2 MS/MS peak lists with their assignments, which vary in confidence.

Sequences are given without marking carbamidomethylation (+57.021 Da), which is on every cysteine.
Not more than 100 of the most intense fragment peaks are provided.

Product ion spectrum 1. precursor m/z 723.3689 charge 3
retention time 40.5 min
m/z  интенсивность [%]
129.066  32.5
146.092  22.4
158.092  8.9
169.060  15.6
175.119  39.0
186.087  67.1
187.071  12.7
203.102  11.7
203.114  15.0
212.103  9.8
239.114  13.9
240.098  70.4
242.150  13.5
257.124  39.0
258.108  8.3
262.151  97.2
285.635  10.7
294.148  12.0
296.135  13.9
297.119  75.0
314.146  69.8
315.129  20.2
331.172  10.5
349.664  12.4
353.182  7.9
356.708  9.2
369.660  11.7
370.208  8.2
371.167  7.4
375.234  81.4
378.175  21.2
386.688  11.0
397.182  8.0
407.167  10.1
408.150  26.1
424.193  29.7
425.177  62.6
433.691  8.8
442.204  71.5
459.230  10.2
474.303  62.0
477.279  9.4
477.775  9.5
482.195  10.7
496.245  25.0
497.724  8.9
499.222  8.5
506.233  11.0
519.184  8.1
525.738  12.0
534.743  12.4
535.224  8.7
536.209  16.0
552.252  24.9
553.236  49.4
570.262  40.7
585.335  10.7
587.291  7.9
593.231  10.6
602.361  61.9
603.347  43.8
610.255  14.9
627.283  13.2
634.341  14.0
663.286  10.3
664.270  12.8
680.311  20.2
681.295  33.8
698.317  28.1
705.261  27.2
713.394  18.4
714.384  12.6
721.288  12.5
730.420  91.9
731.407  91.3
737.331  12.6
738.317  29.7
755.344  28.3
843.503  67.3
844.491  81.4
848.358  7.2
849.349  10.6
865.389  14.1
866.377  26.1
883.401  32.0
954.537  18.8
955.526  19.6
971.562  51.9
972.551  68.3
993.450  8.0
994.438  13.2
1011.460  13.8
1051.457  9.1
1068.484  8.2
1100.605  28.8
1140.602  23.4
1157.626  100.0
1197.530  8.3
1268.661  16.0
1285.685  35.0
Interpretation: QQGQQQGQQGQ[+0.9840]QLQQVISR, probability 0.40; alternatively QQGQQQGQQGQQLQQ[+0.9840]VISR, probability 0.20; alternatively QQGQQQGQQGQQ[+0.9840]LQQVISR, probability 0.20; alternatively QQGQQQGQQGQQLQ[+0.9840]QVISR, probability 0.15
Peak assignments (top candidate):
y(1)-17	158.092
y(1)	175.119
internal QG	186.087
internal GQ[+0.9840]	187.071
b(2)-18	239.114
b(2)-17	240.098
internal QL	242.150
b(2)	257.124
internal Q[+0.9840]Q	258.108
y(2)	262.151
b(3)-18	296.135
b(3)-17	297.119
b(3)	314.146
internal QGQ[+0.9840]	315.129
y(6)-18^2	356.708
internal QLQ	370.208
internal GQQG	371.167
y(3)	375.234
b(4)-18	424.193
b(4)-17	425.177
b(4)	442.204
y(4)	474.303
y(8)-18^2	477.279
y(8)-17^2	477.775
b(5)-18	552.252
b(5)-17	553.236
b(5)	570.262
y(5)-17	585.335
y(5)	602.361
y(11)-18^2	634.341
b(6)-18	680.311
b(6)-17	681.295
b(6)	698.317
y(6)-17	713.394
y(6)	730.420
b(7)-18	737.331
b(7)-17	738.317
b(7)	755.344
y(7)	843.503
b(8)-18	865.389
b(8)-17	866.377
b(8)	883.401
y(8)-17	954.537
y(8)	971.562
b(9)-18	993.450
b(9)-17	994.438
b(9)	1011.460
b(10)-17	1051.457
b(10)	1068.484
y(9)	1100.605
y(10)-17	1140.602
y(10)	1157.626
b(11)	1197.530
y(11)-17	1268.661
y(11)	1285.685

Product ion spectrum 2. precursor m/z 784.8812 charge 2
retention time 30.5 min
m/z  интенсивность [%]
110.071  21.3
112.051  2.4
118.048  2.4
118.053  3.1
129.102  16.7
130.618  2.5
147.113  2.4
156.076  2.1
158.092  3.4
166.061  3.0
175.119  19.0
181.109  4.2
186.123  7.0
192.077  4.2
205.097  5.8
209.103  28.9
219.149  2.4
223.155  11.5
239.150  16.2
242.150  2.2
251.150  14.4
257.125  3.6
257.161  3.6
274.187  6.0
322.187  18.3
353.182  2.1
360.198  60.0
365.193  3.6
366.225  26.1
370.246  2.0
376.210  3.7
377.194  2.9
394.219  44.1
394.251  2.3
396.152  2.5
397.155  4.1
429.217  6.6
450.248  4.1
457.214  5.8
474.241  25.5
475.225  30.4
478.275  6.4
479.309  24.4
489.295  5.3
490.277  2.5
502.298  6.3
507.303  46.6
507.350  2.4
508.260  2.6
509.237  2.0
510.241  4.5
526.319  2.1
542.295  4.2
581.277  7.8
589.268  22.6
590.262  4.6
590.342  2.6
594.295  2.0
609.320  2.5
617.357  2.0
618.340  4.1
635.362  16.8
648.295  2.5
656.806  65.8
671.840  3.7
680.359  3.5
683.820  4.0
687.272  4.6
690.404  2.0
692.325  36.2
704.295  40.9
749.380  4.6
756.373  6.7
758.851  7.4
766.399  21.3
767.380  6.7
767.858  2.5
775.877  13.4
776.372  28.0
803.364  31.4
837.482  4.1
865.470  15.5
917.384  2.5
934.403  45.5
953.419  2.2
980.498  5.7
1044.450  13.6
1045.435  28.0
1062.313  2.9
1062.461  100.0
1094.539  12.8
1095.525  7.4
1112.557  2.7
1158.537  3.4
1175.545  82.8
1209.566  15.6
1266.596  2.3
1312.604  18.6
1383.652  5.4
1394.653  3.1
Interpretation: GKAHIQMVN[+0.9840]DNGQR, probability 0.70; alternatively GKAHIQMVNDN[+0.9840]GQR, probability 0.30
Peak assignments (top candidate):
immonium H	110.071
y(1)-17	158.092
y(1)	175.119
internal AH-28	181.109
b(2)	186.123
internal AH	209.103
internal HI-28	223.155
b(3)-18	239.150
internal IQ	242.150
internal HI	251.150
b(3)	257.161
internal AHI	322.187
y(3)	360.198
a(4)	366.225
b(4)-18	376.210
b(4)-17	377.194
b(4)	394.219
internal AHIQ	450.248
y(4)-17	457.214
y(4)	474.241
a(5)	479.309
b(5)-18	489.295
b(5)-17	490.277
b(5)	507.303
y(5)	589.268
b(6)-18	617.357
b(6)-17	618.340
b(6)	635.362
y(11)-17^2	648.295
y(11)^2	656.806
y(6)-17	687.272
y(12)^2	692.325
y(6)	704.295
b(7)-17	749.380
y(13)^2	756.373
b(7)	766.399
prec-18^2	775.877
prec-17^2	776.372
y(7)	803.364
b(8)	865.470
y(8)-17	917.384
y(8)	934.403
b(9)	980.498
y(9)-18	1044.450
y(9)-17	1045.435
y(9)	1062.461
b(10)	1095.525
y(10)	1175.545
b(11)	1209.566
b(12)	1266.596
y(11)	1312.604
y(12)	1383.652
b(13)	1394.653

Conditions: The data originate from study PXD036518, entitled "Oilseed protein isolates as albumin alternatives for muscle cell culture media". Sample details: organism: Brassica napus; material: rapeseed protein isolate; extract: alkaline extraction, acid precipitation, soluble at pH 7.2, ultrafiltration 3 kDa. Digestion enzyme: trypsin. The fragmentation method was HCD, and the measurements were made on Orbitrap Exploris 480.